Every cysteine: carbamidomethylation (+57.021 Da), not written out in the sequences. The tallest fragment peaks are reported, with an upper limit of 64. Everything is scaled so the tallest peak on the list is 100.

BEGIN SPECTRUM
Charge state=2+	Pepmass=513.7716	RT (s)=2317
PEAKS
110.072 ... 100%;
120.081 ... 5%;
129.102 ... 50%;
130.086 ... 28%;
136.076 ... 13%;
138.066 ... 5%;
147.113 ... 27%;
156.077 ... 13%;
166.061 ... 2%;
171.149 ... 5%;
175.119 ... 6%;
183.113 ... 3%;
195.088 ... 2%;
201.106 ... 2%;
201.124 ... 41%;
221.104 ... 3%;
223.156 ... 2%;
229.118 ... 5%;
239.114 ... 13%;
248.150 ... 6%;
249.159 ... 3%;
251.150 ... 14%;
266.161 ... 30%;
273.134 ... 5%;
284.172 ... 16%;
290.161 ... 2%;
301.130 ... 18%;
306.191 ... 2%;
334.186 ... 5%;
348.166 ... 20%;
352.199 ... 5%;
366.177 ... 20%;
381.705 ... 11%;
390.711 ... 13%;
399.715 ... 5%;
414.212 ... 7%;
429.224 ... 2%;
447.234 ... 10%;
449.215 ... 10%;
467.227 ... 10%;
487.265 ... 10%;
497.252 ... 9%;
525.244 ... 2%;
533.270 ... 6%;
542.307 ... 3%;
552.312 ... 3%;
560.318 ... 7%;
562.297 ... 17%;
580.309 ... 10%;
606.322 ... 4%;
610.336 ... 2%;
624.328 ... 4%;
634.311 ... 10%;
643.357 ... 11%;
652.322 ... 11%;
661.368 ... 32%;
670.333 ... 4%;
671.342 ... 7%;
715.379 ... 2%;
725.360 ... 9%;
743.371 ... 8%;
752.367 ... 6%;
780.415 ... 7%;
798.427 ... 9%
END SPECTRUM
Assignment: DLHTLYHK
Probability: 99%
Also possible: none
Molecular formula: C47H71N13O13
Share of listed intensity explained: 81%
Bond coverage: 6 of 7
Protein: Golgi-associated PDZ and coiled-coil motif-containing protein (GOPC, Q9HD26)
Position in protein: 452-459
Species: Homo sapiens
Precursor neutral mass: 1025.529 Da
Order taken from the database: D1-L2
Annotated peaks: immonium H 110.072, y1-H2O 129.102, y1-NH3 130.086, immonium Y 136.076, y1 147.113, a2 201.124, HT-H2O internal 221.104, LH-CO internal 223.156, b2 229.118, HT internal 239.114, LH internal 251.150, y2-H2O 266.161, YH-CO internal 273.134, y2 284.172, YH internal 301.130, LHT-H2O internal 334.186, b3-H2O 348.166, LHT internal 352.199, b3 366.177, y6-H2O^2+ 390.711, y6^2+ 399.715, LYH internal 414.212, y3-H2O 429.224, y3 447.234, b4-H2O 449.215, b4 467.227, y4-H2O 542.307, a5 552.312, y4 560.318, b5-H2O 562.297, b5 580.309, y5-H2O 643.357, y5 661.368, a6 715.379, b6-H2O 725.360, b6 743.371, y6-H2O 780.415, y6 798.427

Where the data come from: The sample under study is from Homo sapiens. Peptide fragmentation: HCD.